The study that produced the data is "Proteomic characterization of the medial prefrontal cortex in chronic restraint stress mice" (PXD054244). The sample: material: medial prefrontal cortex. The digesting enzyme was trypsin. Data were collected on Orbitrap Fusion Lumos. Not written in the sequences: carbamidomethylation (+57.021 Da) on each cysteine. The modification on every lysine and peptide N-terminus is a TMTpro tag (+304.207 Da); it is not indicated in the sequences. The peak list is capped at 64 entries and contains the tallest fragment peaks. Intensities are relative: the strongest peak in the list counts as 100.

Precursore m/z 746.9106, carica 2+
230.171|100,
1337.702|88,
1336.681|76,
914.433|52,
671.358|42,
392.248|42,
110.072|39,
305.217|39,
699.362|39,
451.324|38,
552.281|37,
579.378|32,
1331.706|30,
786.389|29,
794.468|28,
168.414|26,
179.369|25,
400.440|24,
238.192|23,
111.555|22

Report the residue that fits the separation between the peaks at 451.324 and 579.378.
The spacing of 128.054 matches glutamine (Q), whose residue mass is 128.059.

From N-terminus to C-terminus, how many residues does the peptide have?
Its length is 7 residues.

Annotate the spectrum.
y1 (451.324), y2 (579.378), y4 (794.468), b1 (392.248), b2 (552.281), b4 (786.389), b5 (914.433), a3 (671.358), tag ion (305.217)

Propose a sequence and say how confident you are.
SCFSQQK [0.99]